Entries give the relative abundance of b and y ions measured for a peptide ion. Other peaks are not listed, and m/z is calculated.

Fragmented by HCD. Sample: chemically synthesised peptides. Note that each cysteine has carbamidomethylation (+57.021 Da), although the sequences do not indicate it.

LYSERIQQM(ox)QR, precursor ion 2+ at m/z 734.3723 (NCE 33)
[
175.119: 100% "y1"
277.155: 44% "b2"
303.178: 23% "y2"
364.187: 11% "b3"
450.213: 11% "y3"
488.261: 43% "y7^2"
509.769: 9% "b8^2"
578.271: 19% "y4"
596.299: 10% "y9^2"
649.330: 44% "b5"
677.830: 6% "y10^2"
706.330: 24% "y5"
762.414: 18% "b6"
819.414: 27% "y6"
890.473: 41% "b7"
1018.532: 29% "b8"
1165.567: 9% "b9"
1293.626: 12% "b10"
]

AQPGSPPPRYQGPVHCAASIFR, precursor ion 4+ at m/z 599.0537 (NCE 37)
[
175.119: 31% "y1"
200.103: 48% "b2"
322.187: 8% "y2"
481.237: 50% "y8^2"
522.303: 14% "y4"
579.298: 7% "y10^2"
586.967: 7% "y15^3"
590.299: 9% "b11^2"
593.341: 33% "y5"
607.809: 9% "y11^2"
619.318: 28% "y16^3"
651.669: 58% "y17^3"
664.378: 61% "y6"
671.838: 6% "y12^2"
680.679: 9% "y18^3"
699.686: 17% "y19^3"
732.037: 9% "y20^3"
732.367: 14% "b8"
824.408: 100% "y7"
831.420: 8% "y14^2"
879.946: 34% "y15^2"
928.473: 100% "y16^2"
961.467: 31% "y8"
976.999: 60% "y17^2"
1020.515: 15% "y18^2"
1049.026: 47% "y19^2"
1060.536: 8% "y9"
1214.610: 8% "y11"
1342.668: 7% "y12"
]

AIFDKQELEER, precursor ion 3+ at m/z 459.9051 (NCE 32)
[
175.119: 43% "y1"
185.128: 51% "b2"
273.648: 2% "y4^2"
304.162: 71% "y2"
332.197: 1% "b3"
402.198: 2% "y6^2"
433.204: 47% "y3"
447.224: 1% "b4"
466.246: 89% "y7^2"
523.759: 53% "y8^2"
546.288: 62% "y4"
597.293: 99% "y9^2"
653.836: 4% "y10^2"
675.331: 90% "y5"
703.377: 2% "b6"
803.389: 100% "y6"
832.420: 3% "b7"
931.484: 20% "y7"
1046.511: 10% "y8"
1193.580: 1% "y9"
]

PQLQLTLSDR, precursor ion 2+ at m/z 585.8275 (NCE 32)
[
175.119: 15% "y1"
226.119: 74% "b2"
290.146: 2% "y2"
339.203: 19% "b3"
377.178: 8% "y3"
467.261: 10% "b4"
490.262: 9% "y4"
537.301: 1% "y9^2"
580.345: 3% "b5"
591.310: 30% "y5"
681.393: 1% "b6"
704.394: 38% "y6"
832.452: 49% "y7"
945.536: 100% "y8"
996.536: 1% "b9"
1073.595: 19% "y9"
]

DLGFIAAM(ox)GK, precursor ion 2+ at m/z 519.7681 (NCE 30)
[
147.113: 4% "y1"
204.134: 7% "y2"
229.118: 62% "b2"
286.140: 67% "b3"
303.668: 5% "y6^2"
351.170: 15% "y3"
377.202: 2% "y7^2"
405.713: 1% "y8^2"
422.207: 23% "y4"
433.208: 21% "b4"
462.255: 1% "y9^2"
493.244: 77% "y5"
546.292: 2% "b5"
606.328: 86% "y6"
617.329: 1% "b6"
753.396: 20% "y7"
810.418: 100% "y8"
]

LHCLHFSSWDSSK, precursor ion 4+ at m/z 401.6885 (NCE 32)
[
147.113: 69% "y1"
234.145: 54% "y2"
251.150: 76% "b2"
321.177: 100% "y3"
331.166: 50% "b5^2"
404.700: 13% "b6^2"
411.181: 49% "b3"
436.204: 91% "y4"
448.216: 13% "b7^2"
491.732: 7% "b8^2"
524.265: 14% "b4"
661.324: 31% "b5"
]

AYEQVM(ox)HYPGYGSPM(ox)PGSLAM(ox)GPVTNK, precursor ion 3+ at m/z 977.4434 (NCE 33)
[
147.113: 13% "y1"
235.108: 25% "b2"
261.156: 26% "y2"
362.203: 43% "y3"
364.150: 10% "b3"
461.272: 3% "y4"
492.209: 11% "b4"
519.721: 2% "b8^2"
558.325: 23% "y5"
591.277: 15% "b5"
594.308: 47% "y12^2"
596.758: 6% "b10^2"
615.346: 54% "y6"
667.826: 4% "y13^2"
716.352: 18% "y14^2"
738.313: 10% "b6"
762.381: 23% "y7"
833.419: 31% "y8"
875.372: 34% "b7"
1033.535: 12% "y10"
1038.435: 60% "b8"
1090.556: 12% "y11"
1187.609: 100% "y12"
1192.509: 12% "b10"
1348.611: 4% "y25^2"
1355.573: 10% "b11"
1412.594: 5% "b12"
1431.697: 4% "y14"
1499.626: 11% "b13"
]

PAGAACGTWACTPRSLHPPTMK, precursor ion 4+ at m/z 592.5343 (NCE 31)
[
147.113: 33% "y1"
169.097: 37% "b2"
226.119: 23% "b3"
278.153: 6% "y2"
287.157: 34% "y5^2"
297.156: 28% "b4"
368.193: 28% "b5"
379.201: 4% "y3"
475.576: 4% "y12^3"
476.254: 17% "y4"
499.255: 8% "y13^3"
528.224: 13% "b6"
561.282: 14% "y14^3"
573.307: 96% "y5"
582.321: 11% "y10^2"
585.245: 16% "b7"
632.845: 16% "y11^2"
667.315: 7% "y17^3"
686.293: 20% "b8"
690.994: 4% "y18^3"
697.328: 11% "b20^3"
710.365: 5% "y6"
712.860: 68% "y12^2"
748.379: 100% "y13^2"
757.359: 6% "y21^3"
829.382: 8% "b16^2"
841.419: 76% "y14^2"
891.943: 16% "y15^2"
897.912: 10% "b17^2"
920.453: 39% "y16^2"
1000.469: 12% "y17^2"
]

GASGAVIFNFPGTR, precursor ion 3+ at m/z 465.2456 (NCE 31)
[
129.066: 15% "b2"
175.119: 18% "y1"
215.624: 23% "y4^2"
216.098: 20% "b3"
333.188: 19% "y3"
344.156: 11% "b5"
430.241: 100% "y4"
443.225: 15% "b6"
556.309: 8% "b7"
577.309: 15% "y5"
691.352: 18% "y6"
838.421: 17% "y7"
951.505: 4% "y8"
]